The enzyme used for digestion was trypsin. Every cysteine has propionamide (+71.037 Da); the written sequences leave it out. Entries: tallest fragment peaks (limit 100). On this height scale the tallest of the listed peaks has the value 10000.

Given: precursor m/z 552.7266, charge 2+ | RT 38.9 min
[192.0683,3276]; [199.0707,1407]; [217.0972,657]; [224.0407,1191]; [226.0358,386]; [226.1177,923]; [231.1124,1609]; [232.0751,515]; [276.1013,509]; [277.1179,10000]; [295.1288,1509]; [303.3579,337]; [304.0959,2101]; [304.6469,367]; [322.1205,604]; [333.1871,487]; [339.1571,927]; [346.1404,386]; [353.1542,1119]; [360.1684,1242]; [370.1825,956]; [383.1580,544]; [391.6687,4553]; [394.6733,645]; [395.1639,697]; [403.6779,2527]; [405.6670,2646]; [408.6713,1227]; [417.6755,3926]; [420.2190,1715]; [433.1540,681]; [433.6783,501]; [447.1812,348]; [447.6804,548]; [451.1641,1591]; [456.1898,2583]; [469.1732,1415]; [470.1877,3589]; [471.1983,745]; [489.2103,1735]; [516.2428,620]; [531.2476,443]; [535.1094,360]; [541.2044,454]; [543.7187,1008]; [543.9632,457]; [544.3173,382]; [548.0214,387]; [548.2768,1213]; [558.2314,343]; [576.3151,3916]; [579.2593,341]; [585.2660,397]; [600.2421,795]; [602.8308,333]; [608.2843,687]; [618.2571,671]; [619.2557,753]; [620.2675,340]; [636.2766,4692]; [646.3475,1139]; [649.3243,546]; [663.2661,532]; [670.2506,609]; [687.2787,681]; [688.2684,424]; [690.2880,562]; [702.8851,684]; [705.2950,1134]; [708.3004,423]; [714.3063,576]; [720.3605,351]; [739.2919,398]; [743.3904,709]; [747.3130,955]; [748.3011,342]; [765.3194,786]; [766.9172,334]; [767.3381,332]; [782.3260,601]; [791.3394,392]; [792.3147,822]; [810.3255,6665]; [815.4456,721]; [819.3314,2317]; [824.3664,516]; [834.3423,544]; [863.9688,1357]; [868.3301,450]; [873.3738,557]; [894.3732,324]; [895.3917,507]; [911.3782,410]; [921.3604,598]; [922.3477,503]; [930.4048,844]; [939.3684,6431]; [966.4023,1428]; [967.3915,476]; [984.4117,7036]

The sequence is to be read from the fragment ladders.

The neutral mass calculated from the precursor m/z 552.7266 and charge 2+ is 1103.439 Da.

Here is the y series, read from the C-terminus and starting from water plus a proton (19.018):
y2 295.1288: +276.1110 = tentatively E + F, order unknown
y3 469.1732: +174.0444 = C(+71.04)
y ion 873.3738: +404.2006 = an unresolved gap
y ion 930.4048: +57.0310 = G
Going from the last y ion to the whole peptide (MH+): 174.04 = C(+71.04)

Take a proton (1.007) as the start and read the b series from the N-terminus:
b2 232.0751: +231.0678 = tentatively C(+71.04) + G, order unknown
b3 360.1684: +128.0933 = K
b4 489.2103: +129.0419 = E
b5 636.2766: +147.0663 = F
b6 810.3255: +174.0489 = C(+71.04)
b7 939.3684: +129.0429 = E
How far from the last b ion to MH+ minus water? 147.07 = F

The peptide matched here is CGKEFCEF; its mass is calculated as 1103.442 Da.

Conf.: 99%
Marked peaks: 232.0751 b2, 277.1179 y2-H2O, 295.1288 y2, 360.1684 b3, 405.6670 b6²⁺, 451.1641 y3-H2O, 469.1732 y3, 470.1877 b7²⁺, 471.1983 b4-H2O, 489.2103 b4, 543.7187 parent-H2O²⁺, 579.2593 internal KEFC, 608.2843 a5, 619.2557 b5-NH3, 636.2766 b5, 782.3260 a6, 792.3147 b6-H2O, 810.3255 b6, 873.3738 y6, 911.3782 a7, 921.3604 b7-H2O, 922.3477 b7-NH3, 930.4048 y7, 939.3684 b7